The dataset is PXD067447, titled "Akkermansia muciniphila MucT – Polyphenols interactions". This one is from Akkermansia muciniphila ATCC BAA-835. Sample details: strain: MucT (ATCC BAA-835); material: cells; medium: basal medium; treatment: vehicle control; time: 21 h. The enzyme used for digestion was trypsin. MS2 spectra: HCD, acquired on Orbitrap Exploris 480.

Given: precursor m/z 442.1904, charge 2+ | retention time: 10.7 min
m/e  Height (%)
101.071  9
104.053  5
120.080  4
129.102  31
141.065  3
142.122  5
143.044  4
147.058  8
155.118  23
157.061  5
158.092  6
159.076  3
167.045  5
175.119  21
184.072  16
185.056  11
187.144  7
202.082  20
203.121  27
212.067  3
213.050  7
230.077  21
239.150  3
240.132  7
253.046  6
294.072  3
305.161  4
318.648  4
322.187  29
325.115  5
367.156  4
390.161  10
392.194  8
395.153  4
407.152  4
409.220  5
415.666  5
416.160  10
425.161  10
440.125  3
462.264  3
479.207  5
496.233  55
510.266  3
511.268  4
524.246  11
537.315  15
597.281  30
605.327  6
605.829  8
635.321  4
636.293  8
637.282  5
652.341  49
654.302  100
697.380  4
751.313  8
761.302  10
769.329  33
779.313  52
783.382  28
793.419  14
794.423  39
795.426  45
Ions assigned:
y1 +R	175.119
y2 +F	322.187
y3 +C[+71.0371]	496.233
y4 +T	597.281
y5 +G	654.302
y6 +D	769.329
b2 +ND	230.077
y1-NH3	158.092
y2-NH3	305.161
y3-NH3	479.207
y5-H2O	636.293
y5-NH3	637.282
y5-H2O++	318.648
y6-H2O	751.313
b2-H2O	212.067
b2-NH3	213.050
a2	202.082
int GT-H2O	141.065
int GT	159.076
imm F	120.080
What it could be:
1) NDGTC[+71.0371]FR, fairly high
PTMs: propionamide on C5
Matched intensity: 41%
Backbone bonds with an ion: 6 of 6
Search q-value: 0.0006
Taxon: Akkermansia muciniphila
Stretches of unproven order: none